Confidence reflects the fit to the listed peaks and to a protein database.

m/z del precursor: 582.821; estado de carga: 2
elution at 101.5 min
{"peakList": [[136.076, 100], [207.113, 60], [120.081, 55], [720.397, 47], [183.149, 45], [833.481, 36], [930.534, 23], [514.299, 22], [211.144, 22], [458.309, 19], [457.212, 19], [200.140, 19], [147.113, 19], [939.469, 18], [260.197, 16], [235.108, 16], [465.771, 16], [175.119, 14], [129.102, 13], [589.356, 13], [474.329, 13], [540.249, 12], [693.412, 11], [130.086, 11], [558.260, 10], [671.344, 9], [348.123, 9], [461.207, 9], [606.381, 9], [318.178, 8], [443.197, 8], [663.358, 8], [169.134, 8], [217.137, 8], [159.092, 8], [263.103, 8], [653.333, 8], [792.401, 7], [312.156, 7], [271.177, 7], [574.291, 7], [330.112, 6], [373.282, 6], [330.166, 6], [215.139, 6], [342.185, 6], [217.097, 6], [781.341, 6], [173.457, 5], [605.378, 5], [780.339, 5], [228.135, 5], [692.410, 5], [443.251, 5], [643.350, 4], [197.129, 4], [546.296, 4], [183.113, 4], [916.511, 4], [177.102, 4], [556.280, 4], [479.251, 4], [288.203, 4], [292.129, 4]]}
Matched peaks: 147.113 (y1+ +K); 260.197 (y2+ +L); 373.282 (y3+ +L); 474.329 (y4+ +T); 589.356 (y5+ +D); 720.397 (y6+ +M); 833.481 (y7+ +L); 930.534 (y8+ +P); 465.771 (y8++); 235.108 (b2+ +AY); 129.102 (y1-H2O+); 130.086 (y1-NH3+); 217.097 (b2-H2O+); 207.113 (a2+); 183.149 (int PL-CO); 197.129 (int TL-H2O); 211.144 (int PL); 215.139 (int TL); 312.156 (int DTL-H2O); 330.112 (int MDT-H2O); 330.166 (int DTL); 342.185 (int PLM); 348.123 (int MDT); 443.251 (int DTLL); 457.212 (int PLMD); 461.207 (int LMDT); 558.260 (int PLMDT); 671.344 (int PLMDTL); 136.076 (immonium Y)
Candidate: AYPLMDTLLK
Est. probability: 85%
Not ruled out: AYPLMDTLIK (15%)
Mass alone cannot separate the I and L versions.
Mods: none | Chemical formula: C54H89N11O15S | Calculated monoisotopic mass: 1163.6260 Da | Matched intensity: 63% | Bond coverage: 8 of 9 | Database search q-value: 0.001 | Protein match: Cobalt chelatase (CbiK) (cbiK, D5REW9) | Taxon: Fusobacterium nucleatum | Neutral mass: 1163.627 Da | Order not shown by the fragments: A1-Y2

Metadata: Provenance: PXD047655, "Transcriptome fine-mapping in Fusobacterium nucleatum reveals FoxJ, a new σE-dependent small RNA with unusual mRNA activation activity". The analysed material came from Fusobacterium nucleatum subsp. nucleatum ATCC 23726. The sample: strain: ATCC 23726; material: cells; genome: NZ_CP028109.1. Enzyme used for proteolysis: trypsin. These are HCD spectra acquired on Orbitrap Fusion.